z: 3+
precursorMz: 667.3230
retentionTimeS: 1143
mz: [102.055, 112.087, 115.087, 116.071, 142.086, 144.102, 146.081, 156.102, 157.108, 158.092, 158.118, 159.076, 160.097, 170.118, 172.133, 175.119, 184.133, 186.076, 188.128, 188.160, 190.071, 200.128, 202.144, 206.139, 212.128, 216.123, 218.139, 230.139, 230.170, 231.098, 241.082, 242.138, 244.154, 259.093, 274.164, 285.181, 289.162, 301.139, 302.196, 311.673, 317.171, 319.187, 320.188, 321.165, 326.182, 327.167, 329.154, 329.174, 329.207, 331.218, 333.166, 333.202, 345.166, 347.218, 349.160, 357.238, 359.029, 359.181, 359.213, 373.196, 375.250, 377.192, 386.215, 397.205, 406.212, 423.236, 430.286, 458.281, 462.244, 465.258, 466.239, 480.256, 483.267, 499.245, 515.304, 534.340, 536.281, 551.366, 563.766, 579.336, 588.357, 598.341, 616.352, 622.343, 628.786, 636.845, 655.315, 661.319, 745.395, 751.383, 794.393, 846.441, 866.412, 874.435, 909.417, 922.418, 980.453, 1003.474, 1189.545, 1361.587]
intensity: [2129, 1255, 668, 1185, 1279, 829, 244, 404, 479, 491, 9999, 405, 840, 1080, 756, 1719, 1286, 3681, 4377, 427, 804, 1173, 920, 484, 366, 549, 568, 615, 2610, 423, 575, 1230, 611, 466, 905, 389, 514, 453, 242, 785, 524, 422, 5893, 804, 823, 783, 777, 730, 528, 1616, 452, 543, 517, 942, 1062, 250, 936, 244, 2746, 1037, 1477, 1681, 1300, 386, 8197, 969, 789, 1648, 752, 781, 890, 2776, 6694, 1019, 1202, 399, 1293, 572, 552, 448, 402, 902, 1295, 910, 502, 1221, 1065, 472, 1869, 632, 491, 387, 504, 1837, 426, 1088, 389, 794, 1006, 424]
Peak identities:
406.21  y8++
483.27  y5
320.19  y6++
359.21  b1
230.17  intact tag
102.06  immonium E
745.40  b5
874.44  b6
175.12  y1
458.28  b2
331.22  a1
386.22  y4
616.35  b4
112.09  immonium R-NH3
242.14  y5++
515.30  b3
499.25  y10++
1189.55  b9
622.34  y6-NH3
598.34  b4-H2O
466.24  y5-NH3
1003.47  b7
430.29  a2
311.67  y6-NH3++
241.08  int. EE-H2O
563.77  y11++
289.16  y3
158.09  y1-NH3
794.39  y8-NH3
157.11  y1-H2O
661.32  p-H2O+++
259.09  int. EE
909.42  y9-NH3
1361.59  b11
231.10  int. TE
159.08  int. GT
588.36  a4
980.45  y10-NH3
846.44  a6
397.21  y8-H2O++
Best hit: [TMT6plex]-EVGTEEEADGDRPPGGR (prob. 99%)
PTMs: a TMT 6/10/11-plex tag on the N-terminus | Molecular formula: C78[13C]4H131N24[15N]O33 | Calculated mass: 1998.9446 Da | Error: +1.3 ppm | Share of listed intensity explained: 48% | Backbone bonds with an ion: 13 of 16 | Observed mass: 1998.947 Da | Order taken from the database: A8-D9, G10-D11

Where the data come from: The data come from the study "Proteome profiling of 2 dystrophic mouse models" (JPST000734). Sample from Mus musculus. Muscle cryosections lysed in SDS, filter-aided digestion with trypsin, TMT10plex labelling, IPG-IEF pH 3.7-4.9 peptide fractionation; nanoLC C18 with DMSO/formic acid gradient, Q Exactive data-dependent top-5 HCD. Recorded for this sample: strain: C57BL/6 background; material: tibialis anterior muscle; health: mixed: healthy and Duchenne muscular dystrophy models; time: 80 weeks of age; multiplexed genotypes: wild type, mdx, mdx52 (3 mice each); fraction: IEF fraction 20. Peptides were generated by digestion with trypsin. Which instrument and fragmentation? Q Exactive and HCD.